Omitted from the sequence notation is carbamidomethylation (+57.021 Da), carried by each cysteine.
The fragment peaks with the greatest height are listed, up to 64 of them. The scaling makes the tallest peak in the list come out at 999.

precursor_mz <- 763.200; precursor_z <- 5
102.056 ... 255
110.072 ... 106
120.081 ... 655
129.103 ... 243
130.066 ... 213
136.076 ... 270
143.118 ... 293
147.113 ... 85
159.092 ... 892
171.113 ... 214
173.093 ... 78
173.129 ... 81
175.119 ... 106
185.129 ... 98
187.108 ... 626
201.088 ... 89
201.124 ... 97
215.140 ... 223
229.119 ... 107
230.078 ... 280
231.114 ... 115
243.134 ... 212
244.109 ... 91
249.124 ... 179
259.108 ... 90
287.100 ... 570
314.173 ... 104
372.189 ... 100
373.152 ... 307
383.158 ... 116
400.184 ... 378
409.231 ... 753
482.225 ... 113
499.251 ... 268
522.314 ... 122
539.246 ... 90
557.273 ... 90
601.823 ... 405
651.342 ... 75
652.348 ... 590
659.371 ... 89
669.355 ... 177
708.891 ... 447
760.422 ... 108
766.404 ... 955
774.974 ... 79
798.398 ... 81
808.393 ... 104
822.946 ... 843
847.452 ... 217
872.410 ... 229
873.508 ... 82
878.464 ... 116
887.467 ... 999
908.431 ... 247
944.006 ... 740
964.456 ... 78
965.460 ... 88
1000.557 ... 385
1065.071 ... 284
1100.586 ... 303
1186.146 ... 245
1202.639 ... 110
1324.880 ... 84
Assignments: [(102.056, "Imm-E"), (110.072, "Imm-H"), (143.118, "int GL-CO"), (159.092, "Imm-W"), (171.113, "int GL"), (173.093, "int AE-CO"), (173.129, "int SL-CO"), (175.119, "y1"), (185.129, "int LA"), (201.088, "int AE"), (201.124, "int SL"), (215.140, "int LT"), (229.119, "int LD"), (230.078, "b2"), (243.134, "int IE"), (244.109, "int WG"), (287.100, "b3"), (314.173, "int LAE"), (372.189, "a4"), (383.158, "b4-NH3"), (400.184, "b4"), (409.231, "y3"), (482.225, "b5-NH3"), (499.251, "b5"), (522.314, "y4"), (539.246, "b6-NH3"), (601.823, "y10^2+"), (651.342, "b7-H2O"), (652.348, "y11^2+"), (659.371, "y5"), (669.355, "b7"), (708.891, "y12^2+"), (760.422, "y6"), (766.404, "y13^2+"), (798.398, "b8"), (822.946, "y14^2+"), (873.508, "y7"), (878.464, "y15-H2O^2+"), (887.467, "y15^2+"), (944.006, "y16^2+"), (1000.557, "y17^2+"), (1065.071, "y18^2+"), (1100.586, "y19^2+"), (1202.639, "y10")]
Putative IDs:
1) DNGLVGIEEQSLWGLAELLELDLTSNQLTHLPHR via the M+1 peak (85%)
Elemental formula: C168H268N46O55; Intensity explained: 75%; Protein's organism: Homo sapiens; Precursor neutral mass: 3810.964 Da (M+1 peak); Order taken from the database: D1-N2, G6-I7, E9-L15, S25-Q27, P32-H33

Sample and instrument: The sample material stems from Homo sapiens. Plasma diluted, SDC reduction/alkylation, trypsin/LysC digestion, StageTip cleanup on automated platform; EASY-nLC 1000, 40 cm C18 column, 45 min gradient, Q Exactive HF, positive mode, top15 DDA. Sample conditions: material: blood plasma; clinical group: obesity; extract: undepleted plasma digest. Proteins were proteolysed with trypsin. The technique used to fragment the peptides was HCD.